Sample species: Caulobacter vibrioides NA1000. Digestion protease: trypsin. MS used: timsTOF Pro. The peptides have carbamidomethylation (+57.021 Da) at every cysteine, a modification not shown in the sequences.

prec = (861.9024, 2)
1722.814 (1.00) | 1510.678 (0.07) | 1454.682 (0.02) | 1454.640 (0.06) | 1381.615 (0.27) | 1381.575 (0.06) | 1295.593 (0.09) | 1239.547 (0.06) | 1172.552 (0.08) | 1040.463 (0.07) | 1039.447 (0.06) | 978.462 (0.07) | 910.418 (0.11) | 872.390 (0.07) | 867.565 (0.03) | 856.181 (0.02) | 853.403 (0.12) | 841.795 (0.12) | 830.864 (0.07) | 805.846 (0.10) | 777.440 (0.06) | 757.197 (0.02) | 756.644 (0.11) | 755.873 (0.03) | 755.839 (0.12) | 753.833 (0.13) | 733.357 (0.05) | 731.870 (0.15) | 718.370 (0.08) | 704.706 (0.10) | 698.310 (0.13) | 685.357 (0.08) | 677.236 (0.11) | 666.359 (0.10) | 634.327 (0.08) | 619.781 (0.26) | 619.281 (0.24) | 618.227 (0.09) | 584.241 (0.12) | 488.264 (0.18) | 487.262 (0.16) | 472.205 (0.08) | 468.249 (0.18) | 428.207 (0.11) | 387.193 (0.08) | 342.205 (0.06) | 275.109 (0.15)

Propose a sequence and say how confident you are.
LVESGPTEEM[+15.9949]FTNPR (confidence 99%)

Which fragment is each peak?
  1722.81 prec
  1381.62 y12
  619.78 y10++ isotope
  619.28 y10++
  468.25 b5-H2O
  487.26 y4
  853.40 prec-NH3++
  755.84 y13++
  910.42 y7
  666.36 b7-H2O
  1172.55 b11-CH4SO
  634.33 y5
  1510.68 y13
  342.21 b3
  1039.45 y8